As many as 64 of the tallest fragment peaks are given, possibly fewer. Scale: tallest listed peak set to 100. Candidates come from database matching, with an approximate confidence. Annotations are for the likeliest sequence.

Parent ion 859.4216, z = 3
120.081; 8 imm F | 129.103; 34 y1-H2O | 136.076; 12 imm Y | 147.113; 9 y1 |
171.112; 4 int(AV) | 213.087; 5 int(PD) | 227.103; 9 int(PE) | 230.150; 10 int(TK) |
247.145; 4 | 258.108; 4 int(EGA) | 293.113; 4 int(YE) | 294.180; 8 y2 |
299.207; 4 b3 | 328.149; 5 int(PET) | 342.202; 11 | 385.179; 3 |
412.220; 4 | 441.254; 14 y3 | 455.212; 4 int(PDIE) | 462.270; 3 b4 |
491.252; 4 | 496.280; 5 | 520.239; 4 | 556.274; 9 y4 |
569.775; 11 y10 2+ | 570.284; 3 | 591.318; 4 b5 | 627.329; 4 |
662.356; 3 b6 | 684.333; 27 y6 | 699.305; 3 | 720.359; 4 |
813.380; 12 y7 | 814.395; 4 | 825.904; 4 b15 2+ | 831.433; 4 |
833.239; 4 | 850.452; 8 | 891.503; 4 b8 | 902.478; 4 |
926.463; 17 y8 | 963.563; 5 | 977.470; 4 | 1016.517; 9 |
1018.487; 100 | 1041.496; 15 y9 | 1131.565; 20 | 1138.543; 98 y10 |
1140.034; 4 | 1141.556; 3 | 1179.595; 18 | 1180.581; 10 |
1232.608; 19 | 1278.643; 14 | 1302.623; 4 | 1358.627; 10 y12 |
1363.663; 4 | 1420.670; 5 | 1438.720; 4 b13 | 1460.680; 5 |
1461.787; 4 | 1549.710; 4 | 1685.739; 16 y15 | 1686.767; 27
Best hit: KAVYEATKPETGYPDIEGADFFK, 99%
Formula: C119H174N26O38 | Precursor error: -2.0 ppm

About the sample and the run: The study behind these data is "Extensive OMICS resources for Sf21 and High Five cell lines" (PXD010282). Species listed for the study: Spodoptera frugiperda and Trichoplusia ni. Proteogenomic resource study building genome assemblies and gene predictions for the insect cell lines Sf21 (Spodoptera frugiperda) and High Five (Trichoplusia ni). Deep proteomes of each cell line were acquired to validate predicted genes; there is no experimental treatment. Protease: trypsin. Where isotope peaks gave a fragment's charge, it was converted to its singly charged m/z.